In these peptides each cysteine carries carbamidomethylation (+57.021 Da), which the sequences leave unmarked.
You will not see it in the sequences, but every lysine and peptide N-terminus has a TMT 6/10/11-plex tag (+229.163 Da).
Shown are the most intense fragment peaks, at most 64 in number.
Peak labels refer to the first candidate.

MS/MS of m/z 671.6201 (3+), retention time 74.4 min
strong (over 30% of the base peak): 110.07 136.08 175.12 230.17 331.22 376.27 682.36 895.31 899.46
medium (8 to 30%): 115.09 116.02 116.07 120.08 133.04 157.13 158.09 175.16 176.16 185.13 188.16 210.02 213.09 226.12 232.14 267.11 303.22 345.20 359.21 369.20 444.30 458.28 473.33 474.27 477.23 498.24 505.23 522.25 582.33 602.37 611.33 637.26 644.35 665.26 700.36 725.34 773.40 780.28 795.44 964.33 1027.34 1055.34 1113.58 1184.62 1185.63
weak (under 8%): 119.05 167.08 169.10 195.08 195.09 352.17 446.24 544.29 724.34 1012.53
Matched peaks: 175.12: y1, 232.14: y2, 369.20: y3, 498.24: y4, 611.33: y5, 682.36: y6, 795.44: y7, 345.20: b1, 505.23: b2, 665.26: b3, 780.28: b4, 895.31: b5, 1055.34: b6, 158.09: y1-NH3, 352.17: y3-NH3, 477.23: a2, 637.26: a3, 1027.34: a6, 157.13: internal-LA-CO, 185.13: internal-LA, 195.09: internal-HG, 267.11: internal-EH, 110.07: H immonium, 133.04: C(cam) immonium, 136.08: Y immonium, 230.17: cleaved tag
Candidates:
- DCCN[Deamidated]DCYLALEHGR (prob. 0.99)
Precursor error: -0.2 ppm
Intensity explained: 59%
Backbone bonds with an ion: 13 of 13
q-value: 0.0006
Source protein: Mediator of RNA polymerase II transcription subunit 13 (MED13, Q9UHV7)
Protein's organism: Homo sapiens
Order not fixed by the main ion series: none

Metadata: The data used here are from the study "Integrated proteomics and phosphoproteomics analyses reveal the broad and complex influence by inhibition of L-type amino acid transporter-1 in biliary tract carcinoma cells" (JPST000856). The origin of the sample is Homo sapiens. Sample conditions: strain: KKU-213; material: biliary tract cancer cells; extract: whole proteome. Proteins were digested with trypsin. What were the spectra measured on? Q Exactive.